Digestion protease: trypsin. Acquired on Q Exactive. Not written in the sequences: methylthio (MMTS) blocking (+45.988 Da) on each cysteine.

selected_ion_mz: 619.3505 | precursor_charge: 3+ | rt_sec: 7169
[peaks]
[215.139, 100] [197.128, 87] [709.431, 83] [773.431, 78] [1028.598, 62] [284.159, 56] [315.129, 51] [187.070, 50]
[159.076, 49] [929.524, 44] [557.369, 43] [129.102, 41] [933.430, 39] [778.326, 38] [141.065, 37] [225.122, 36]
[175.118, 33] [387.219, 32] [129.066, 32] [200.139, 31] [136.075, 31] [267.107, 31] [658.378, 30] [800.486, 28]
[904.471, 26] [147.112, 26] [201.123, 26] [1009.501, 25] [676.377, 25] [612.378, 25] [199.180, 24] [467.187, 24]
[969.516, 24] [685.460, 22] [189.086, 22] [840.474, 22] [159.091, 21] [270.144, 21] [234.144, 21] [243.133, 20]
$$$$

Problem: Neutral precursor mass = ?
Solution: The m/z less the proton mass (1.00728), all multiplied by 3, is 1855.030 Da.

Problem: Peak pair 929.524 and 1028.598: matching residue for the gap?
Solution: The distance between the peaks is 99.074, which fits the residue mass of valine (V), 99.068.

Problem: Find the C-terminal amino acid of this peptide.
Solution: That is lysine (K).

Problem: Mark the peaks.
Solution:
147.112	y(1)
234.144	y(2)
557.369	y(5)
685.460	y(6)
800.486	y(7)
929.524	y(8)
1028.598	y(9)
658.378	y(12)++
187.070	b(2)
315.129	b(3)
129.102	y(1)-H2O
159.076	a(2)

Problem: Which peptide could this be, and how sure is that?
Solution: GEQILSTVVEDKPLLSK (99%)

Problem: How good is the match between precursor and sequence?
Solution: Calculation gives m/z 619.3507, hence an error of -0.3 ppm.

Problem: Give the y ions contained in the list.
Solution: y1, y2, y5, y6, y7, y8, y9 and y12.

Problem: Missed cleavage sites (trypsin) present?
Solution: No, none.